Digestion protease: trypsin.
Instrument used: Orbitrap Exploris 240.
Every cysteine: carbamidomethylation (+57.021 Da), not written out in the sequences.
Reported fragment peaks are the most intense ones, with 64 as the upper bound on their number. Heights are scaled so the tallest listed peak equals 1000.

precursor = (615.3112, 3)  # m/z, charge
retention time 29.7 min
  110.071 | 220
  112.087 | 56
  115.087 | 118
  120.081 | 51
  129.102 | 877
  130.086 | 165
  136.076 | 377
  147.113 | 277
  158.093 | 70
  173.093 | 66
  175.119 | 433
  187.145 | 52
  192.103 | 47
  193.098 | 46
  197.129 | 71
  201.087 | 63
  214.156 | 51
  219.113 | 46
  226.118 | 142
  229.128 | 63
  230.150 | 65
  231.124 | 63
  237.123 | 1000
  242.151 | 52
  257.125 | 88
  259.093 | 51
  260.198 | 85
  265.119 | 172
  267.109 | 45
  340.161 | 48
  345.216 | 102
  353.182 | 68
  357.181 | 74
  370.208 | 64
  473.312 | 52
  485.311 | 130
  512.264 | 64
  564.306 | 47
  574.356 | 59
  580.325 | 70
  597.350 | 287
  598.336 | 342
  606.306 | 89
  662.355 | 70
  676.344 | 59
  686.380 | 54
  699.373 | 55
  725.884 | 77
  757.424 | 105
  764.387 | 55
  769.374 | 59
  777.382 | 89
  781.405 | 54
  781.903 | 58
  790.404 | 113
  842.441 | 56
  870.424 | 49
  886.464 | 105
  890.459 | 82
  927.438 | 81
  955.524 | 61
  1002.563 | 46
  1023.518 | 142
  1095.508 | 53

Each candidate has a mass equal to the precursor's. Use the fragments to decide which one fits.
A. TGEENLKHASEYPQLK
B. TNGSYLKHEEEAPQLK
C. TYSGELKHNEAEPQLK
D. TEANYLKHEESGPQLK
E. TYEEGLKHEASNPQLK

(E)

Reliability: secure, 99%
Fragment annotation:
110.071 → Imm-H
129.102 → y1-H2O
130.086 → y1-NH3
136.076 → Imm-Y
147.113 → y1
173.093 → internal EA-CO
201.087 → internal EA
214.156 → internal QL-CO
226.118 → internal PQ
237.123 → a2
242.151 → internal QL
259.093 → internal EE
260.198 → y2
265.119 → b2
267.109 → internal HE
340.161 → internal NPQ
370.208 → y7-H2O++
485.311 → y4
512.264 → y9++
686.380 → y6
725.884 → y13++
757.424 → y7
781.405 → y14-H2O++
781.903 → y14-NH3++
790.404 → y14++
886.464 → y8
1023.518 → y9